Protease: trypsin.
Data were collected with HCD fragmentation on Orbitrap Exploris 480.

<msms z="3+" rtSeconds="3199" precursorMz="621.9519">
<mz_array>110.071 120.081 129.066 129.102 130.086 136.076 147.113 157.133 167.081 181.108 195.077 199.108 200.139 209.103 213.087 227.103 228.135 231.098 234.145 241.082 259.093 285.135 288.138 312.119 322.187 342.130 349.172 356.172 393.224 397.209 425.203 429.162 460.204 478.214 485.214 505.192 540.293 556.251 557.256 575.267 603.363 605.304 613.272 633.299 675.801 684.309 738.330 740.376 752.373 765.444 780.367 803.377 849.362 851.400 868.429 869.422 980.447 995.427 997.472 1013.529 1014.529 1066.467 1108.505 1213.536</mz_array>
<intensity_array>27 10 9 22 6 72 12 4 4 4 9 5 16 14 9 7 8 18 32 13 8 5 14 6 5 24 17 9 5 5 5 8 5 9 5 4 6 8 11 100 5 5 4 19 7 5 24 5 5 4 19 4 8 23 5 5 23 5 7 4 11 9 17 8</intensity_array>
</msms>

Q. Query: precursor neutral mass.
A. The neutral mass is 1862.834 Da, from (m/z − 1.00728) × 3.

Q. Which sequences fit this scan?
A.
  EEALAHFAEQYPEDSK | 99%

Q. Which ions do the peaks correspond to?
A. imm(H) at 110.071 | imm(F) at 120.081 | y1-H2O at 129.102 | y1-NH3 at 130.086 | imm(Y) at 136.076 | y1 at 147.113 | internal AH-CO at 181.108 | internal PE-CO at 199.108 | internal AH at 209.103 | internal PE at 227.103 | a2 at 231.098 | y2 at 234.145 | b2-H2O at 241.082 | b2 at 259.093 | internal HF at 285.135 | y5++ at 288.138 | b3-H2O at 312.119 | internal LAH at 322.187 | internal PED at 342.130 | y3 at 349.172 | internal AHF at 356.172 | internal ALAH at 393.224 | b4-H2O at 425.203 | internal PEDS at 429.162 | y4-H2O at 460.204 | y4 at 478.214 | internal HFAE at 485.214 | internal YPED at 505.192 | y5-H2O at 557.256 | y5 at 575.267 | b6-H2O at 633.299 | y11++ at 675.801 | y6 at 738.330 | b7-H2O at 780.367 | y14++ at 803.377 | y7-NH3 at 849.362 | b8-H2O at 851.400 | b8 at 869.422 | b9-H2O at 980.447 | y8 at 995.427 | y9 at 1066.467 | b10-H2O at 1108.505 | y10 at 1213.536

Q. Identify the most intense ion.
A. That peak, m/z 575.267, is y5: the last 5 residues (PEDSK), charge 1+.